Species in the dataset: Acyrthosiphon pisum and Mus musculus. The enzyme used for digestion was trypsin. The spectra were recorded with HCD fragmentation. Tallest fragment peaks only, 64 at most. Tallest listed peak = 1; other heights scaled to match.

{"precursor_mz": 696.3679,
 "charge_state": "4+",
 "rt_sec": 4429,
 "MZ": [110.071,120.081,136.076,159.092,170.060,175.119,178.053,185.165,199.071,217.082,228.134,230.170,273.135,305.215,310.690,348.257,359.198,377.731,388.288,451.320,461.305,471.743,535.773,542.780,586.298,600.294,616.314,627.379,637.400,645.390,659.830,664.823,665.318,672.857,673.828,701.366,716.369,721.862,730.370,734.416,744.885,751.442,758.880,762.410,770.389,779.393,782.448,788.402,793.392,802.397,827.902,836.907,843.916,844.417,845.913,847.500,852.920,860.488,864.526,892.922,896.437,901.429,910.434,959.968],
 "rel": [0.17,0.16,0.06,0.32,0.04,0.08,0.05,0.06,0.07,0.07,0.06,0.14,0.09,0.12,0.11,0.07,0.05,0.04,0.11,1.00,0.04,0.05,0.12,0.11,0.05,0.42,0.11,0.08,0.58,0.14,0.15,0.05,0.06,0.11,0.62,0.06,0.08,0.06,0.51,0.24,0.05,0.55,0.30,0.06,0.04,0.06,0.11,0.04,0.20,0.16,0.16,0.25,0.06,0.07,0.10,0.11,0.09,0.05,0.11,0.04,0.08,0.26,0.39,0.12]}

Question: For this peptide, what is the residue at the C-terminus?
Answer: That is lysine (K).

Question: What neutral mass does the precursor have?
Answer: 2781.442 Da, from (m/z − 1.00728) × 4.

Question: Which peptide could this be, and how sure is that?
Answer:
1. DPK[TMTpro]HC[Carbamidomethyl]QEFLGSSEVINWK[TMTpro] - 99%

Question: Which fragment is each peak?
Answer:
m/z 110.071: H immonium
m/z 120.081: F immonium
m/z 159.092: W immonium
m/z 199.071: SE-18 internal
m/z 217.082: SE internal
m/z 228.134: IN internal
m/z 305.215: intact tag
m/z 310.690: y2-17^2
m/z 451.320: y1
m/z 471.743: b5^2
m/z 535.773: b6^2
m/z 600.294: b7^2
m/z 627.379: b3-18
m/z 637.400: y2
m/z 645.390: b3
m/z 664.823: b8-18^2
m/z 665.318: b8-17^2
m/z 673.828: b8^2
m/z 721.862: b9-17^2
m/z 730.370: b9^2
m/z 734.416: y3-17
m/z 751.442: y3
m/z 758.880: b10^2
m/z 782.448: b4
m/z 793.392: b11-18^2
m/z 802.397: b11^2
m/z 836.907: b12-18^2
m/z 845.913: b12^2
m/z 847.500: y4-17
m/z 864.526: y4
m/z 901.429: b13-18^2
m/z 910.434: b13^2
m/z 959.968: b14^2

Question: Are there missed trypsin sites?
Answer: Yes, 1; the enzyme did not cut after K3.

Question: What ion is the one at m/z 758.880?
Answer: For m/z 758.880, the assignment is b10^2: the first 10 residues (DPKHCQEFLG), charge 2+.

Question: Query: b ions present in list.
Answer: b3, b4, b5, b6, b7, b8, b9, b10, b11, b12, b13 and b14.